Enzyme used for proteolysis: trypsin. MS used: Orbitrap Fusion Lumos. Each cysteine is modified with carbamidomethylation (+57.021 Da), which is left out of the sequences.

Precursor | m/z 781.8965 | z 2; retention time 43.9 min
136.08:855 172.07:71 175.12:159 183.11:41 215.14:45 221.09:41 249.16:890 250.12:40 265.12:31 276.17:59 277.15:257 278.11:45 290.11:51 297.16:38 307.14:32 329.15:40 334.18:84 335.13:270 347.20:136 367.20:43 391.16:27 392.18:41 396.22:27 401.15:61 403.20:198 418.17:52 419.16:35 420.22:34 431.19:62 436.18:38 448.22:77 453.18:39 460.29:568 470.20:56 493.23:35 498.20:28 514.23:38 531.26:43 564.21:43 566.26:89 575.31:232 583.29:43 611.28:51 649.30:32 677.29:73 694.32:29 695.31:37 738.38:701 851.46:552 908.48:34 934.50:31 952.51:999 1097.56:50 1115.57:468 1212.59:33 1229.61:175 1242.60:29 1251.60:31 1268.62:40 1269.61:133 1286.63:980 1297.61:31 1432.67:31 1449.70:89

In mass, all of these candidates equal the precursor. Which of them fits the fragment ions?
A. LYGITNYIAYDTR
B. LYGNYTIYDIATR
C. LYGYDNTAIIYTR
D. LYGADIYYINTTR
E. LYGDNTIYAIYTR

B
Matching the b and y ions to the spectrum gives 8 for A, 16 for B, 7 for C, 7 for D and 7 for E.

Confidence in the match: high, 99%
Assignments:
136.08 → imm. Y
172.07 → int GN
175.12 → y1
215.14 → int TI
221.09 → int YG
249.16 → a2
250.12 → int NY-CO
265.12 → int YT
276.17 → y2
277.15 → b2
278.11 → int NY
334.18 → b3
335.13 → int YGN
347.20 → y3
392.18 → int IYD
420.22 → a4
431.19 → b4-NH3
436.18 → int GNYT
448.22 → b4
460.29 → y4
493.23 → int TIYD
498.20 → int YGNY
575.31 → y5
583.29 → a5
611.28 → b5
694.32 → b6-H2O
695.31 → b6-NH3
738.38 → y6
851.46 → y7
934.50 → y8-H2O
952.51 → y8
1097.56 → y9-H2O
1115.57 → y9
1212.59 → y10-NH3
1229.61 → y10
1268.62 → y11-H2O
1269.61 → b11-H2O
1286.63 → y11
1432.67 → y12-NH3
1449.70 → y12